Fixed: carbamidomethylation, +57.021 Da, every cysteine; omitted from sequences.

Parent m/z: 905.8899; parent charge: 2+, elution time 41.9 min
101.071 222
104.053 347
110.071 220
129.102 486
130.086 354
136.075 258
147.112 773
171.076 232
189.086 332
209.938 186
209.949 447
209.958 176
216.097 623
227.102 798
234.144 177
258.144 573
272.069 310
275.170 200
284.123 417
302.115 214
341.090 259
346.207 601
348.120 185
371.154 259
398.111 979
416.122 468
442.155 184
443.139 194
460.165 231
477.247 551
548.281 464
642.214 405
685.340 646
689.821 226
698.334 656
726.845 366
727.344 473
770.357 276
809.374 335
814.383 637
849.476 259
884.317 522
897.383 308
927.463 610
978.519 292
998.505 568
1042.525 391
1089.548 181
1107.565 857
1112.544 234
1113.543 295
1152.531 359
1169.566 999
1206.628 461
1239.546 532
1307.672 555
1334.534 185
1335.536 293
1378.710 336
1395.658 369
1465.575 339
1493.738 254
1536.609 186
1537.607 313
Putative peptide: CQ[Ammonia-loss]SGPEGNALEHAMAQK
Confidence: 90%
Formula: C73H115N23O27S2; Theoretical neutral mass: 1809.7774 Da; Explained intensity: 69%; Precursor neutral mass: 1809.765 Da
Peak assignments:
101.071,imm. Q
104.053,imm. M
110.071,imm. H
129.102,y1-H2O
130.086,y1-NH3
147.112,y1
227.102,internal PE
258.144,y2-NH3
272.069,b2
275.170,y2
284.123,internal GPE
341.090,b3-H2O
346.207,y3
371.154,internal SGPE
398.111,b4-H2O
416.122,b4
477.247,y4
548.281,y5
642.214,b6
685.340,y6
689.821,y13-NH3++
698.334,y13++
726.845,y14++
727.344,y14++ iso1
770.357,y15++
814.383,y7
884.317,b9
897.383,precursor-NH3++
927.463,y8
998.505,y9
1112.544,y10
1113.543,y10 iso1
1152.531,y11-NH3
1169.566,y11
1334.534,b13
1335.536,b13 iso1
1395.658,y13
1465.575,b14
1536.609,b15
1537.607,b15 iso1

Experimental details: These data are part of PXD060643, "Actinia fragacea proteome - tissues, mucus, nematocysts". Derived from Actinia fragacea. Sample details: extract: SDT buffer protein extract, trypsin digest. The digest was prepared with trypsin. The mass spectrometer used for acquisition was Q Exactive HF.